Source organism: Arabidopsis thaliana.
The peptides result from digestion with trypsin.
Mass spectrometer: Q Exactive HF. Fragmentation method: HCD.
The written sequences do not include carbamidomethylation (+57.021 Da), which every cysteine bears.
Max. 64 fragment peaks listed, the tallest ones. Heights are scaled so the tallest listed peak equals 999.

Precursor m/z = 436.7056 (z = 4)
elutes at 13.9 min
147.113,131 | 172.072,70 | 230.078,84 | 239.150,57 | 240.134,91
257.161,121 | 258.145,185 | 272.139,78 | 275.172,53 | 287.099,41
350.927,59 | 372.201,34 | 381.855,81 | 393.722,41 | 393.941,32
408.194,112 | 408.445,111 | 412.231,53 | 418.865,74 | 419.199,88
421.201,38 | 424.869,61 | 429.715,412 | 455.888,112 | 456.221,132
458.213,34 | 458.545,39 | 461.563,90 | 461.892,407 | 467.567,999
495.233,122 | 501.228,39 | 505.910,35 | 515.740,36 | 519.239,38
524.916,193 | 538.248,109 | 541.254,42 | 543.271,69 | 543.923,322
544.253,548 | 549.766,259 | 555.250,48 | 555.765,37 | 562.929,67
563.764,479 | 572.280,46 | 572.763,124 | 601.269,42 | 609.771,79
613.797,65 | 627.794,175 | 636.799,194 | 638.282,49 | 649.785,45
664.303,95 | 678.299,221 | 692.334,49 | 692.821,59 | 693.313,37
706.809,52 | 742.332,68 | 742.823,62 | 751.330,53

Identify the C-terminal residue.
Lysine, written K.

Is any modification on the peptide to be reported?
None to report.

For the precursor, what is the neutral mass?
1742.793 Da, i.e. (m/z − 1.00728) × 4.

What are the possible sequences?
GGGGDPGRRFEDMHQK, probability 99%

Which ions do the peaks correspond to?
| m/z | ion |
|---|---|
| 147.113 | y1 |
| 172.072 | b3 |
| 230.078 | internal GGD |
| 257.161 | y2-H2O |
| 258.145 | y2-NH3 |
| 272.139 | y4^2+ |
| 275.172 | y2 |
| 287.099 | internal GGGD |
| 393.941 | y13^4+ |
| 408.194 | y14^4+ |
| 408.445 | y14^4+ isotope |
| 412.231 | y3 |
| 467.567 | y11^3+ |
| 505.910 | y12^3+ |
| 524.916 | y13^3+ |
| 543.271 | y4 |
| 543.923 | y14^3+ |
| 544.253 | y14^3+ isotope |
| 562.929 | y15^3+ |
| 601.269 | b12^2+ |
| 692.334 | y11-NH3^2+ |